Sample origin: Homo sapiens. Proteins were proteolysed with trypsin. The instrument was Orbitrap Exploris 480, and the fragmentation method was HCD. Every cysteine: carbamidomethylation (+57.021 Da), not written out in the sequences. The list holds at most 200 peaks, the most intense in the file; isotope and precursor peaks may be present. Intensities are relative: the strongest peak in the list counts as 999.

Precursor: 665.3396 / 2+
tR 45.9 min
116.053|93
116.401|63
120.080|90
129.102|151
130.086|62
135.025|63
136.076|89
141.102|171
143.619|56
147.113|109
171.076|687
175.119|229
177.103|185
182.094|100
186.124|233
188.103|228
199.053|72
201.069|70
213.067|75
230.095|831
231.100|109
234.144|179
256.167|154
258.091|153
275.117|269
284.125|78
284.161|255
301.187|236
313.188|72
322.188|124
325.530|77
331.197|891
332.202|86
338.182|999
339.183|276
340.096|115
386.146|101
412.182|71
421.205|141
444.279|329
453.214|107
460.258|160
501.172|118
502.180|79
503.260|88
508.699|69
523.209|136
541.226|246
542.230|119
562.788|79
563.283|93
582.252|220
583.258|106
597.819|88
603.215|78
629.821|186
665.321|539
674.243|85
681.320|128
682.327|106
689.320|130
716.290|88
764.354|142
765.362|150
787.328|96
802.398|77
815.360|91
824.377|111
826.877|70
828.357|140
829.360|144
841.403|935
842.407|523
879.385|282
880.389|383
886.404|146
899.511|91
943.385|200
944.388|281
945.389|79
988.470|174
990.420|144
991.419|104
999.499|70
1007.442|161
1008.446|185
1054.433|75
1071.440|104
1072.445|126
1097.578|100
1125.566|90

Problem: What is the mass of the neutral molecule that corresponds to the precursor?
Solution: (m/z − 1.00728) × 2 = 1328.665 Da.

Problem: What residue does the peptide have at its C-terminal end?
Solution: Lysine, i.e. K.

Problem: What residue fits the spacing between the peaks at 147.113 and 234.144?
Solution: Taking the difference yields 87.031, in agreement with serine (S), residue mass 87.032.

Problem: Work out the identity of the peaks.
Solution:
147.113  y1 +K
234.144  y2 +S
331.197  y3 +P
444.279  y4 +L
899.511  y8
629.821  y11²⁺ +PDM[Oxidation]
284.125  b3 +APD
674.243  b6 +M[Oxidation]DQ
787.328  b7 +L
886.404  b8 +V
129.102  y1-H2O
130.086  y1-NH3
313.188  y3-H2O
1097.578  y10-CH4SO
597.819  y11-CH4SO²⁺
141.102  a2
332.202  y3 iso1

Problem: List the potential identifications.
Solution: APDM[Oxidation]DQLVLPSK
Certainty: almost certain

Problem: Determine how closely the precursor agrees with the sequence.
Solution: 0.0 ppm, based on a calculated m/z of 665.3396.

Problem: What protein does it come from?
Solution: Mitochondrial amidoxime reducing component 2 (MTARC2, Q969Z3), residues 127 to 138.